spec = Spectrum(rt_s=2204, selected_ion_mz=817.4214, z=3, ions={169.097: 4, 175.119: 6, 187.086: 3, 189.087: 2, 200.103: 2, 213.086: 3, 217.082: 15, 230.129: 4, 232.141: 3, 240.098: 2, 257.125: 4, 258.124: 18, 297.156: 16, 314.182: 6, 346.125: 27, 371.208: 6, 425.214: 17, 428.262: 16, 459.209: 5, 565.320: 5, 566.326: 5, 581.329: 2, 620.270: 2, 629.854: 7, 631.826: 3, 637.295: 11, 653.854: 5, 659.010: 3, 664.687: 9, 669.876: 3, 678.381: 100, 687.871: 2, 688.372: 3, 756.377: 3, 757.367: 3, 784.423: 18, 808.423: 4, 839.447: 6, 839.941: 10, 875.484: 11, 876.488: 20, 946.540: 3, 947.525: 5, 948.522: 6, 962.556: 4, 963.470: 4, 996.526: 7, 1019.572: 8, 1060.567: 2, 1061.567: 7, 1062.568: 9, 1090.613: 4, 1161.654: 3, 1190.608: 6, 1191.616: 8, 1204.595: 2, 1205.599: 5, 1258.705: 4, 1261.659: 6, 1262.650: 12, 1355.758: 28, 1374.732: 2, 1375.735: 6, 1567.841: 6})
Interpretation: TDELPAQQPDPPAAGPHNVQVLR
How sure: firm
PTMs: none
Precursor error: +3.0 ppm
Intensity explained: 59%
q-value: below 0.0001
Source protein: PLD phosphodiesterase domain-containing protein (FRAAL1744, Q0RPY2)
Residues: 284-306
Species: Frankia alni
Fragment assignments:
169.097 → int. PA
175.119 → y1
189.087 → a2
200.103 → int. AQ
213.086 → int. PD
217.082 → b2
257.125 → int. QQ
297.156 → int. PAQ
346.125 → b3
425.214 → int. PAQQ
459.209 → b4
581.329 → y11^2+
629.854 → y12^2+
637.295 → int. PAQQPD
678.381 → y13^2+
784.423 → y15^2+
839.447 → y16-H2O^2+
839.941 → y16-NH3^2+
962.556 → y8
996.526 → y19^2+
1019.572 → y9
1090.613 → y10
1161.654 → y11
1258.705 → y12
1355.758 → y13
1567.841 → y15
Probably mixed in: AWLAENAPNVHPVGR (2+), giving y2 232.141, b2 258.124, b3 371.208, y4 428.262, y5 565.320, y8 875.484, y10 1060.567

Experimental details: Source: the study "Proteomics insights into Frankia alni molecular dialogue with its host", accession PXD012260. The origin of the sample is Frankia alni ACN14a. Sample conditions: strain: ACN14a. The peptides come from proteins digested with trypsin. Source instrument: Q Exactive.